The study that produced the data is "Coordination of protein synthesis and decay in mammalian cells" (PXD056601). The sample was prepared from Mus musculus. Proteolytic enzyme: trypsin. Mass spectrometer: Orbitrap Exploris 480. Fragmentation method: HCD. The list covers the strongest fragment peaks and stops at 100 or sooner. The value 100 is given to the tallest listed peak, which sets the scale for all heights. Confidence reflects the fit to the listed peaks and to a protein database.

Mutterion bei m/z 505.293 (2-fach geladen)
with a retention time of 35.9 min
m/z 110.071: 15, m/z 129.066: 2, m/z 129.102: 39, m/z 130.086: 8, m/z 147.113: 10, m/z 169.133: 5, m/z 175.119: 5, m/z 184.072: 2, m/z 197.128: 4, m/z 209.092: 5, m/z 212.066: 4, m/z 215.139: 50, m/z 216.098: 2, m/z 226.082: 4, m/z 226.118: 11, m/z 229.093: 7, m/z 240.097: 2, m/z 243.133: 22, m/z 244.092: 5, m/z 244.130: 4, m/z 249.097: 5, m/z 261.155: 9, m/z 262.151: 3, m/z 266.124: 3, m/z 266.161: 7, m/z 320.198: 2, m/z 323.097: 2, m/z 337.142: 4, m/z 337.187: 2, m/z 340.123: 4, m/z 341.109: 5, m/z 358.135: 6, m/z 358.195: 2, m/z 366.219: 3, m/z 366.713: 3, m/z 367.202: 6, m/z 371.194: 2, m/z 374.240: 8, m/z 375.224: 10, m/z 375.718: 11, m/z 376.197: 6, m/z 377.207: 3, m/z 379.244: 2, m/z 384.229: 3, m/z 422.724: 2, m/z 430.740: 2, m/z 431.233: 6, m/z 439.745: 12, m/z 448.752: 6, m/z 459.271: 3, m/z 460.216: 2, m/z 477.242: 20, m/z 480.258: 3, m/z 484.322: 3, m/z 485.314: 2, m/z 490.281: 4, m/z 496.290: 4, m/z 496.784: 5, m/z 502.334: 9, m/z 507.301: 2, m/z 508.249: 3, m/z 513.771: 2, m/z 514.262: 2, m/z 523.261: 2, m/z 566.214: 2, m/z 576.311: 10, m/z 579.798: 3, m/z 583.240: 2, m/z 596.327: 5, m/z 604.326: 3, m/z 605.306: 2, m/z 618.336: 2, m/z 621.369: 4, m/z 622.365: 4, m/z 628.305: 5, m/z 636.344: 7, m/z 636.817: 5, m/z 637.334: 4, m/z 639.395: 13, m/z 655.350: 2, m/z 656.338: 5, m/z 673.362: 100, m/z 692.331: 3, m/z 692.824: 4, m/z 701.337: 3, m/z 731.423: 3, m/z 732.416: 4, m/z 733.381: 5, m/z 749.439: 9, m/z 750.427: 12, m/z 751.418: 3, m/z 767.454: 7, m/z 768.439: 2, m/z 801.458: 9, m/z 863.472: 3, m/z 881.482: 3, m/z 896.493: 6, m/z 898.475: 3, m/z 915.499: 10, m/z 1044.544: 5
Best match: LEQHKLNK (near certain, 99%)
Mods: none
Molecular formula: C44H76N14O13
Monoisotopic mass: 1008.5716 Da
Intensity explained: 47%
Cleavages seen: 7 of 7
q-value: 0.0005
Species: Mus musculus
Specificity: one end was not made by the enzyme
Peak annotations:
147.11,y1
261.16,y2
374.24,y3
502.33,y4
639.40,y5
320.20,y5²⁺
767.45,y6
384.23,y6²⁺
896.49,y7
448.75,y7²⁺
243.13,b2
371.19,b3
508.25,b4
636.34,b5
749.44,b6
375.22,b6²⁺
863.47,b7
129.10,y1-H2O
130.09,y1-NH3
244.13,y2-NH3
484.32,y4-H2O
485.31,y4-NH3
622.37,y5-NH3
750.43,y6-NH3
375.72,y6-NH3²⁺
439.75,y7-H2O²⁺
618.34,b5-H2O
731.42,b6-H2O
732.42,b6-NH3
366.22,b6-H2O²⁺
215.14,a2
480.26,a4
496.29,p-H2O²⁺
496.78,p-NH3²⁺
379.24,int(HKL)
507.30,int(QHKL)
523.26,int(EQHK)
110.07,immonium H